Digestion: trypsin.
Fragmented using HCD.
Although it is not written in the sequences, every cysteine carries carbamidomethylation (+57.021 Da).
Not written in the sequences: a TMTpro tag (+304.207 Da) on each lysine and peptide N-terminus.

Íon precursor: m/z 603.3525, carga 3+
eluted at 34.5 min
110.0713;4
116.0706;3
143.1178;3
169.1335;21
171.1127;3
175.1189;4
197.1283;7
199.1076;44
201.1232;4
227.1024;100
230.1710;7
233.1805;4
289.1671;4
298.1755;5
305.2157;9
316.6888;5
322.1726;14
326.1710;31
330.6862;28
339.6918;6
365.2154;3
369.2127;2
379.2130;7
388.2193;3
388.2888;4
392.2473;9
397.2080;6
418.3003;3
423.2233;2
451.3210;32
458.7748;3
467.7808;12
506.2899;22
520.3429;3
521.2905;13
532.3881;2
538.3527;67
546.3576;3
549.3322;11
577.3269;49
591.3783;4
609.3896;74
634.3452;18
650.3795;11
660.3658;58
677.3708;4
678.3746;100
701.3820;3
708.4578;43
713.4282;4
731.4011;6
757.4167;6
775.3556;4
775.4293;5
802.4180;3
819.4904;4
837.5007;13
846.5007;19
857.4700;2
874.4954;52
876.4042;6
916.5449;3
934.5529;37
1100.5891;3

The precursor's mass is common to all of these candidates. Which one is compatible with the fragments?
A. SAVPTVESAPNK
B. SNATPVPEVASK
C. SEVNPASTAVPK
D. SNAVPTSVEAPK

It's B: SNATPVPEVASK. Tally of matched b and y ions: 2 for A, 14 for B, 3 for C and 7 for D.

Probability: 99%
Peak assignments:
b(4)	678.3746
internal PE	227.1024
y(3)	609.3896
y(2)	538.3527
b(4)-H2O	660.3658
b(6)	874.4954
b(3)	577.3269
internal TP	199.1076
y(4)	708.4578
y(6)	934.5529
y(1)	451.3210
internal VPE	326.1710
b(2)	506.2899
internal PV-CO	169.1335
a(6)	846.5007
y(5)	837.5007
y(6)^2+	467.7808
a(4)	650.3795
a(3)	549.3322
tag ion	305.2157
b(1)	392.2473
internal PV	197.1283
internal PEVA	397.2080
b(5)-H2O	757.4167
internal TPV	298.1755
b(5)	775.4293
y(3)-H2O	591.3783
y(5)-H2O	819.4904
internal VA	171.1127
y(2)-H2O	520.3429
y(6)-H2O^2+	458.7748
y(6)-H2O	916.5449
internal VA-CO	143.1178
b(8)	1100.5891
internal PVPE	423.2233
b(6)-NH3	857.4700
internal ATPV	369.2127